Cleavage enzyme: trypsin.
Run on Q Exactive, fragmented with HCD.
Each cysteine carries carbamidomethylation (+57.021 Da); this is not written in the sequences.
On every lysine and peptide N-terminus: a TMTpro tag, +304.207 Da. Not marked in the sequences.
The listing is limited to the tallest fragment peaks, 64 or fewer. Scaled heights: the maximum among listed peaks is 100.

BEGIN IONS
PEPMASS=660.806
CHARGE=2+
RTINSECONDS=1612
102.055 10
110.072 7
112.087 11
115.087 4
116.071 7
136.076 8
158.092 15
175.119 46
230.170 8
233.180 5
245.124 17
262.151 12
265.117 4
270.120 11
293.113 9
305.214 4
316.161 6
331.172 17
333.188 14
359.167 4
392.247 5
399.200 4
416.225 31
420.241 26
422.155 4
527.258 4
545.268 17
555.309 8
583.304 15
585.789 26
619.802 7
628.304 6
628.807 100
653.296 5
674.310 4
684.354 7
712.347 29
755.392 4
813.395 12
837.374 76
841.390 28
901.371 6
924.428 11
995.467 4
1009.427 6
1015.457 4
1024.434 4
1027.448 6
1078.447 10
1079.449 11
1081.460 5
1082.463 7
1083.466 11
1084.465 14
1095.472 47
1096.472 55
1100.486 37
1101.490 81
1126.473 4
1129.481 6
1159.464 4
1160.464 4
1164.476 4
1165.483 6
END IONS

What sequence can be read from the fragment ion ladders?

The precursor has m/z 660.806 and charge 2+, which gives a neutral mass of 1319.597 Da.

y ions, from the C-terminus, starting at water plus a proton (19.018):
y1 175.119: +156.101 = R
y2 262.151: +87.032 = S
y3 333.188: +71.037 = A
y? 901.371: +568.183 = an unread stretch
From the last y ion to the intact peptide (MH+): 419.23 = D with the terminal +304.21

b ions: N-terminus first, starting mass one proton (1.007):
b1 420.241: +419.234 = D with the terminal +304.21
b2 583.304: +163.063 = Y
b3 712.347: +129.043 = E
b4 841.390: +129.043 = E

b 841.390 plus y 333.188 differs from the neutral mass plus two protons by 147.03 = M(+15.99)

The match is the peptide DYEEM[Oxidation]ASR. Its calculated mass is 1319.599 Da.

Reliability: 99%
Marked peaks:
628.807: prec-CH4SO 2+
837.374: y7-CH4SO
175.119: y1
416.225: y4-CH4SO
712.347: b3
841.390: b4
420.241: b1
545.268: y5-CH4SO
245.124: y2-NH3
158.092: y1-NH3
583.304: b2
333.188: y3
262.151: y2
813.395: a4
924.428: b5-CH4SO
112.087: Imm-R-NH3
102.055: Imm-E
555.309: a2
136.076: Imm-Y
684.354: a3
316.161: y3-NH3
901.371: y7
392.247: a1
674.310: y6-CH4SO
995.467: b6-CH4SO
422.155: int YEE
305.214: cleaved tag